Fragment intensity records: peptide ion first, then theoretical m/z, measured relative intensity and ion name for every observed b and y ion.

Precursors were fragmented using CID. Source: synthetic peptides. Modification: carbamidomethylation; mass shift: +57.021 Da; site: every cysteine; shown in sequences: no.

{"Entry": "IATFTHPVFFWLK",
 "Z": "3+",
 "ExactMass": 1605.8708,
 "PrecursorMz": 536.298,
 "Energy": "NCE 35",
 "peakList": [[185.1284,6,"b2"],[260.1969,1,"y2"],[286.1761,1,"b3"],[336.1792,1,"b6 2+"],[370.7101,1,"y5 2+"],[433.2445,1,"b4"],[434.2398,1,"b8 2+"],[446.2762,1,"y3"],[468.7707,42,"y7 2+"],[507.7740,4,"b9 2+"],[587.8240,5,"y9 2+"],[593.3446,1,"y4"],[661.3582,7,"y10 2+"],[671.3511,1,"b6"],[711.8821,100,"y11 2+"],[730.8899,1,"b12 2+"],[740.4130,3,"y5"],[747.4006,19,"y12 2+"],[839.4814,1,"y6"],[867.4723,1,"b8"],[936.5342,1,"y7"],[1161.6091,1,"b10"],[1174.6407,1,"y9"]]}

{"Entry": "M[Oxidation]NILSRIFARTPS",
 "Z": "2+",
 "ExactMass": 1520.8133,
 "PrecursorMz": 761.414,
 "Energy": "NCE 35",
 "peakList": [[262.0856,7,"b2"],[304.1503,14,"y3"],[339.6821,1,"y6 2+"],[366.1971,4,"b6 2+"],[375.1697,26,"b3"],[396.2242,5,"y7 2+"],[460.2514,19,"y4"],[474.2747,14,"y8 2+"],[488.2537,11,"b4"],[496.2733,6,"b8 2+"],[531.2885,25,"y5"],[574.3328,6,"y10 2+"],[575.2858,6,"b5"],[609.8424,94,"b10 2+"],[630.8748,15,"y11 2+"],[660.3663,61,"b11 2+"],[678.3569,38,"y6"],[687.8962,30,"y12 2+"],[708.8926,100,"b12 2+"],[791.4410,28,"y7"],[844.4709,9,"b7"],[947.5421,3,"y8"],[991.5394,15,"b8"],[1034.5741,7,"y9"],[1062.5764,16,"b9"],[1147.6582,3,"y10"],[1218.6776,4,"b10"],[1260.7423,1,"y11"],[1319.7252,3,"b11"],[1374.7852,1,"y12"]]}

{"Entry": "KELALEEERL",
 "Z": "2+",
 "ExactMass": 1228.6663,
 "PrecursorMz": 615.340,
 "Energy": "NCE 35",
 "peakList": [[258.1448,16,"b2"],[288.2030,14,"y2"],[338.1690,1,"y5 2+"],[371.2289,19,"b3"],[394.7111,1,"y6 2+"],[407.2213,1,"b7 2+"],[417.2456,53,"y3"],[430.2296,1,"y7 2+"],[442.2660,17,"b4"],[471.7426,1,"b8 2+"],[486.7717,1,"y8 2+"],[546.2882,36,"y4"],[549.7931,25,"b9 2+"],[551.2930,1,"y9 2+"],[555.3501,23,"b5"],[675.3308,69,"y5"],[684.3926,13,"b6"],[788.4149,72,"y6"],[813.4352,27,"b7"],[859.4520,80,"y7"],[942.4778,8,"b8"],[972.5360,100,"y8"],[1098.5790,1,"b9"],[1101.5786,87,"y9"]]}

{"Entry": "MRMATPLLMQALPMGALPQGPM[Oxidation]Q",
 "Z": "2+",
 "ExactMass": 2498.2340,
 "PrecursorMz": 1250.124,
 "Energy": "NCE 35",
 "peakList": [[391.1646,2,"y3"],[419.1894,1,"b3"],[448.1860,5,"y4"],[490.2265,1,"b4"],[576.2446,1,"y5"],[591.2742,4,"b5"],[622.8193,1,"b11 2+"],[673.2974,47,"y6"],[679.3613,1,"b12 2+"],[688.3269,1,"b6"],[786.3815,8,"y7"],[793.4079,1,"b14 2+"],[801.4109,2,"b7"],[857.4186,1,"y8"],[857.4372,1,"b16 2+"],[913.9792,1,"b17 2+"],[914.4400,10,"y9"],[914.4951,10,"b8"],[962.5056,1,"b18 2+"],[1026.5349,1,"b19 2+"],[1045.4805,11,"y10"],[1045.5355,11,"b9"],[1055.0457,1,"b20 2+"],[1103.5720,1,"b21 2+"],[1142.5333,71,"y11"],[1173.5941,9,"b10"],[1177.0897,4,"b22 2+"],[1184.6040,1,"y22 2+"],[1255.6173,1,"y12"],[1326.6544,3,"y13"],[1357.7153,100,"b12"],[1454.7130,5,"y14"],[1454.7681,5,"b13"],[1585.7535,11,"y15"],[1585.8085,11,"b14"],[1642.8300,2,"b15"],[1698.8375,1,"y16"],[1713.8671,10,"b16"],[1811.9216,1,"y17"],[1826.9512,61,"b17"],[1908.9744,4,"y18"],[1924.0039,1,"b18"]]}

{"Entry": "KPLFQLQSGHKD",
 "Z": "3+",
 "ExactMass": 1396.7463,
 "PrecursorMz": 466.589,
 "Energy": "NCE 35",
 "peakList": [[134.0448,1,"y1"],[170.1232,1,"b3 2+"],[200.1030,1,"y3 2+"],[226.1550,4,"b2"],[228.6137,1,"y4 2+"],[262.1397,9,"y2"],[272.1297,5,"y5 2+"],[307.6867,6,"b5 2+"],[336.1590,6,"y6 2+"],[339.2391,3,"b3"],[364.2287,8,"b6 2+"],[392.7010,9,"y7 2+"],[399.1987,6,"y3"],[428.2580,16,"b7 2+"],[456.2201,15,"y4"],[486.3075,10,"b4"],[500.2847,1,"b9 2+"],[530.2645,7,"y9 2+"],[543.2521,59,"y5"],[568.8142,21,"b10 2+"],[586.8066,17,"y10 2+"],[614.3661,24,"b5"],[632.8617,11,"b11 2+"],[635.3329,100,"y11 2+"],[671.3107,13,"y6"],[727.4501,15,"b6"],[784.3948,5,"y7"],[855.5087,2,"b7"],[912.4534,1,"y8"],[942.5407,1,"b8"],[999.5622,1,"b9"],[1059.5217,2,"y9"],[1136.6211,1,"b10"],[1172.6058,1,"y10"]]}

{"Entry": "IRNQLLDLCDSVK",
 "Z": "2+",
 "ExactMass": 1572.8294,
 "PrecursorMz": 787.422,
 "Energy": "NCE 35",
 "peakList": [[246.1812,2,"y2"],[270.1924,2,"b2"],[333.2133,19,"y3"],[361.1811,1,"y6 2+"],[384.2354,2,"b3"],[418.6945,1,"y7 2+"],[427.2481,1,"b7 2+"],[448.2402,5,"y4"],[475.2366,1,"y8 2+"],[483.7902,1,"b8 2+"],[512.2939,6,"b4"],[563.8055,2,"b9 2+"],[608.2708,16,"y5"],[621.3190,2,"b10 2+"],[625.3780,13,"b5"],[652.8294,1,"y11 2+"],[664.8350,3,"b11 2+"],[714.3692,2,"b12 2+"],[721.3549,74,"y6"],[730.8799,3,"y12 2+"],[738.4621,30,"b6"],[836.3818,22,"y7"],[853.4890,100,"b7"],[949.4659,13,"y8"],[966.5731,23,"b8"],[1062.5499,6,"y9"],[1126.6038,7,"b9"],[1190.6085,2,"y10"],[1241.6307,50,"b10"],[1304.6515,7,"y11"],[1328.6627,12,"b11"],[1427.7311,23,"b12"],[1460.7526,1,"y12"]]}